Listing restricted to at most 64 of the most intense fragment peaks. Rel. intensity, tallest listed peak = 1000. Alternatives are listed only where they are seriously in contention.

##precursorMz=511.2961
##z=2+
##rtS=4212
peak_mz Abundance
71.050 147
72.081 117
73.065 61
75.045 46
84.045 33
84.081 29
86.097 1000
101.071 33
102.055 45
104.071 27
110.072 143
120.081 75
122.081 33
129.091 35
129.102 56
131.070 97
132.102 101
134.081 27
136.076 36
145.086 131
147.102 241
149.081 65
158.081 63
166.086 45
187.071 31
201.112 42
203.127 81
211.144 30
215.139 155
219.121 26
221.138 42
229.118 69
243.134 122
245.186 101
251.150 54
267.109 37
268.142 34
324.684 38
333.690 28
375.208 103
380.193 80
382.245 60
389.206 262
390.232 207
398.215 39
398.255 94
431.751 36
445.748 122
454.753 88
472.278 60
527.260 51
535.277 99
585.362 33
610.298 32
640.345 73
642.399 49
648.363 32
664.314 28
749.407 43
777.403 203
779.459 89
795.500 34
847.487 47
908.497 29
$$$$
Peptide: IEHFIHII
Posterior probability: 70%
Other candidates: IEHFIHLI, probability 30%
The I/L forms fit the peaks equally well.
Neutral mass: 1020.578 Da
Marked peaks under the best match: imm. E-H2O 84.05 | imm. L/I 86.10 | imm. E 102.06 | imm. H 110.07 | imm. F 120.08 | y1 132.10 | a2 215.14 | b2 243.13 | y2 245.19 | internal IH 251.15 | internal EH 267.11 | b3 380.19 | y3 382.25 | b6^2 389.21 | y6^2 390.23 | b7^2 445.75 | y7^2 454.75 | b4 527.26 | internal HFIH 535.28 | b5 640.35 | y5 642.40 | a6 749.41 | b6 777.40 | y6 779.46 | y7 908.50

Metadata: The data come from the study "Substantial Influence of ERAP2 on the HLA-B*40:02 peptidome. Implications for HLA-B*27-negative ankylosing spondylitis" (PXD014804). Source organism: Homo sapiens. Conditions of this sample: strain: HMy2.C1R transfected with HLA-B*40:02; material: B lymphoblastoid cells; extract: HLA class I-bound peptides (W6/32 immunoaffinity, acid elution). There was no protease digestion in this experiment. Instrument = Q Exactive; fragmentation = HCD.